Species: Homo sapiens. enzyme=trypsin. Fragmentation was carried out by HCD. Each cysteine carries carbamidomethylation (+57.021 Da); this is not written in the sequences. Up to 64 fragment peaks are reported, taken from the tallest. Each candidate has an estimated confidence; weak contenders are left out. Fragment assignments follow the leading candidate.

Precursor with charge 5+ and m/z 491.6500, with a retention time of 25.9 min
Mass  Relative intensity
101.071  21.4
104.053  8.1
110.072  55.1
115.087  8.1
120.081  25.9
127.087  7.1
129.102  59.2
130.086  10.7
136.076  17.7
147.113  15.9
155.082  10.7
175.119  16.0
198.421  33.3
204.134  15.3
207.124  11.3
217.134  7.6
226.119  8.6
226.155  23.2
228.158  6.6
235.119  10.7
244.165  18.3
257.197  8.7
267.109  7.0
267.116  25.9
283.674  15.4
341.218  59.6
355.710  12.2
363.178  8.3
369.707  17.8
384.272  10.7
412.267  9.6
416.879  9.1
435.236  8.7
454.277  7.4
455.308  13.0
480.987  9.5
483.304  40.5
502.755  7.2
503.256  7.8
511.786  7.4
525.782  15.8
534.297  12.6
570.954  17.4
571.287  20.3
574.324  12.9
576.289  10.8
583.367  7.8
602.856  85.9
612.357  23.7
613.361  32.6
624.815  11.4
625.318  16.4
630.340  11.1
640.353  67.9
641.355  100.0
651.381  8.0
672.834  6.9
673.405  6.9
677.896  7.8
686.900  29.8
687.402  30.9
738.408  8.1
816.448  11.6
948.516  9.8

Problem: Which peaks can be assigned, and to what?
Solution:
- 147.11: y1
- 204.13: y2
- 454.28: y4
- 502.76: y10^2+
- 576.29: y11^2+
- 624.82: y12^2+
- 416.88: y12^3+
- 570.95: y16^3+
- 412.27: b4
- 483.30: b5
- 630.34: b6
- 503.26: b14^3+
- 129.10: y1-18
- 130.09: y1-17
- 120.08: b2-17^2+
- 384.27: a4
- 455.31: a5
- 101.07: imm Q
- 104.05: imm M
- 110.07: imm H
- 571.29: y16^3+ isotope
- 625.32: y12^2+ isotope

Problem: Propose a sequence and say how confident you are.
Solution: VRGVAM(ox)NPVEHPFGGGNHQHIGK
Probability: 99%